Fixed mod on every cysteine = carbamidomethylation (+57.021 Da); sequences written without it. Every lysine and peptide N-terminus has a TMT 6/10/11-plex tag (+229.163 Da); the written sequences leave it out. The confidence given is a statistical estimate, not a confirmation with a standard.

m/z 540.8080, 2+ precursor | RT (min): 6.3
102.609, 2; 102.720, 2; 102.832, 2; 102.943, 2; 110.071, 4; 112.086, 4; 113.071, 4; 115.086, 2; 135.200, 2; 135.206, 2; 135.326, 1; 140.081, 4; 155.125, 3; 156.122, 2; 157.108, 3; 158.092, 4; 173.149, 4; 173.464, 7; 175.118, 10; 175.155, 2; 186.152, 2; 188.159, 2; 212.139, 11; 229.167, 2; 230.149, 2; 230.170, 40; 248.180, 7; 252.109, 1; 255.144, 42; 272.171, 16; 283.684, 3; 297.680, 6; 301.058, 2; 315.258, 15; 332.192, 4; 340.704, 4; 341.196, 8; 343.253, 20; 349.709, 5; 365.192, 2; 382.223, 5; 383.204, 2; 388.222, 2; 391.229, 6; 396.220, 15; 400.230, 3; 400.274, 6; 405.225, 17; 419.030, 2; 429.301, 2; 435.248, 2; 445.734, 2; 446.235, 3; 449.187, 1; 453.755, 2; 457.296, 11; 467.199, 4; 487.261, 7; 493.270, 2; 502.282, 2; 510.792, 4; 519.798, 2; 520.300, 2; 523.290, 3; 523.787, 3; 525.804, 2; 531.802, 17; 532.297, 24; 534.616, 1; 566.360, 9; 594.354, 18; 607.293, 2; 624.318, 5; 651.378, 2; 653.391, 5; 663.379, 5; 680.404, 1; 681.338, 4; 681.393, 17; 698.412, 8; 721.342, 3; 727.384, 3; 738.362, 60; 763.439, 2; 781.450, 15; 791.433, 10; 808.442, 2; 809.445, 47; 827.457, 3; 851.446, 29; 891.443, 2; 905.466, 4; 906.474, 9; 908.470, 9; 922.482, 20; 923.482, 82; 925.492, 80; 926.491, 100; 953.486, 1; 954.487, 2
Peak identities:
y1+ 175.118
y2+ 272.171
y3+ 400.230
y4+ 487.261
y5+ 624.318
y6+ 681.338
y7+ 738.362
b1+ 343.253
b2+ 400.274
b3+ 457.296
b4+ 594.354
b4++ 297.680
b5++ 341.196
b6+ 809.445
b6++ 405.225
b7++ 453.755
y1-H2O+ 157.108
y1-NH3+ 158.092
y2-NH3+ 255.144
y3-NH3+ 383.204
y5-NH3+ 607.293
y7-NH3+ 721.342
b5-H2O+ 663.379
b5-H2O++ 332.192
b6-H2O+ 791.433
b6-H2O++ 396.220
a1+ 315.258
a3+ 429.301
a4+ 566.360
a6+ 781.450
parent-H2O++ 531.802
parent-NH3++ 532.297
internal-GGH 252.109
imm(H) 110.071
imm(R-NH3) 112.086
cleaved tag 230.170
Candidate: LGGHSQPR
Probability correct: 99%
Calculated mass: 1079.6039 Da | Precursor mass error: -2.3 ppm | Matched intensity: 47% | Bond coverage: 7 of 7 | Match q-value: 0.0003 | Protein's organism: Chaetomium thermophilum | Neutral mass: 1079.601 Da

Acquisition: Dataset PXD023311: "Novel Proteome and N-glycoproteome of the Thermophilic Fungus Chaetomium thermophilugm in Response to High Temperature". Sample source (organism): Thermochaetoides thermophila. Sample conditions: strain: CGMCC 3.17990; material: mycelium; medium: CCM medium; time: 3 days growth; temperature: 30, 50 and 55 °C mixed in one TMT set; fraction: 17. The proteins had been digested by trypsin. Spectra were acquired by HCD fragmentation; the instrument was Q Exactive Plus.